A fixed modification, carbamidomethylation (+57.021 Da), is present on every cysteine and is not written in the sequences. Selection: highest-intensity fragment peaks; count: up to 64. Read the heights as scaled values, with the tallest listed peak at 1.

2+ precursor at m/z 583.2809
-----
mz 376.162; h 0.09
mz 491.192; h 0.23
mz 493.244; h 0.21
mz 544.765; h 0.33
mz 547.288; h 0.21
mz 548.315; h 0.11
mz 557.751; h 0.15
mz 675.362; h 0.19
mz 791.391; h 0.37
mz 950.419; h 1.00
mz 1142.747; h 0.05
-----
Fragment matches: 675.362 y5 | 950.419 y7 +CD | 376.162 b3 +SKC | 491.192 b4 +D
Proposed peptides:
  SKCDQCIVR (90%)
Modified residues: only the fixed ones
Calculated mass: 1164.5380 Da
Precursor error: +8.0 ppm
Bond coverage: 3 of 8
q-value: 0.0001

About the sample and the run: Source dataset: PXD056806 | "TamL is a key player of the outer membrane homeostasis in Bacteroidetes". Origin (species): Flavobacterium johnsoniae. Sample conditions: medium: CYE medium. Protein cleavage by trypsin. Tandem mass spectra were obtained on timsTOF Pro.